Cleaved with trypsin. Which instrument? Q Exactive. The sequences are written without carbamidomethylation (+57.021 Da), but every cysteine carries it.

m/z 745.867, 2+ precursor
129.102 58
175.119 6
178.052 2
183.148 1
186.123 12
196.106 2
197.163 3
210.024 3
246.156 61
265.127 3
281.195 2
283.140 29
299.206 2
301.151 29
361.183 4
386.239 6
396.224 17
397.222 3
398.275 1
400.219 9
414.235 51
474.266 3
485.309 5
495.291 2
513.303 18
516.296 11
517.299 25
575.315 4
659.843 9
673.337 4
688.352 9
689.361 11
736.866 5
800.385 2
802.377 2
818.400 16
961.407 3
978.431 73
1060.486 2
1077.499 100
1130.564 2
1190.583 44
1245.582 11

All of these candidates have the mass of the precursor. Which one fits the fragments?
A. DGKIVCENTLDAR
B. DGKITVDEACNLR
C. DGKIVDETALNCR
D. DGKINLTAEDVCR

A.

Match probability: 99%
Fragment annotation:
175.119 → y1
186.123 → int(GK)
246.156 → y2
283.140 → b3-H2O
299.206 → int(GKI)
301.151 → b3
361.183 → y3
386.239 → a4
396.224 → b4-H2O
398.275 → int(GKIV)
414.235 → b4
474.266 → y4
485.309 → a5
495.291 → b5-H2O
513.303 → b5
575.315 → y5
659.843 → y11++
673.337 → b6
688.352 → y12++
689.361 → y6
736.866 → parent-H2O++
800.385 → y7-H2O
802.377 → b7
818.400 → y7
961.407 → y8-NH3
978.431 → y8
1077.499 → y9
1190.583 → y10
1245.582 → b11